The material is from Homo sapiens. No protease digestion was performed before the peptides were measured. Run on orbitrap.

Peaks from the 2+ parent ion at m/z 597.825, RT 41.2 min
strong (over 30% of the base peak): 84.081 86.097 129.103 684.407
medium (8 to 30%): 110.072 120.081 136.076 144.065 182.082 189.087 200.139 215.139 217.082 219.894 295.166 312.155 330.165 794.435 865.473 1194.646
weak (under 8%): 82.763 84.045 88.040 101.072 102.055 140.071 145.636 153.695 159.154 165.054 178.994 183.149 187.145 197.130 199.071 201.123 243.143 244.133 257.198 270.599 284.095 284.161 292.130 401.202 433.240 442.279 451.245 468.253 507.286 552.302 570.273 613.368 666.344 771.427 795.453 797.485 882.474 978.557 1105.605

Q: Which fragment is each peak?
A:
182.082  y1 +Y
295.166  y2 +L
552.302  y4 +KE
666.344  y5 +N
794.435  y6 +K
865.473  y7 +A
433.240  y7²⁺
978.557  y8 +I
217.082  b2 +DT
330.165  b3 +I
401.202  b4 +A
771.427  b7 +KNK
507.286  b9²⁺ +EL
199.071  b2-H2O
312.155  b3-H2O
882.474  b8-H2O
88.040  a1
189.087  a2
187.145  int. TI-CO
197.130  int. TI-H2O
200.139  int. AK
215.139  int. TI
243.143  int. KN
442.279  int. AKNK
84.045  imm. E-H2O
84.081  imm. K-NH3
86.097  imm. L/I
102.055  imm. E
136.076  imm. Y

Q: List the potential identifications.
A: DTIAKNKELY
Match confidence: very strong, 99%

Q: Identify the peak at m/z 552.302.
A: The ion observed at m/z 552.302 is y4. It represents the last 4 residues (KELY), charge 1+.

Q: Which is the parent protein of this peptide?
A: C2 domain-containing protein 5 (C2CD5, Q86YS7), residues 620 to 629.

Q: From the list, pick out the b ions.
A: b2, b3, b4, b7 and b9.

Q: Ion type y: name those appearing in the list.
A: y1, y2, y4, y5, y6, y7 and y8.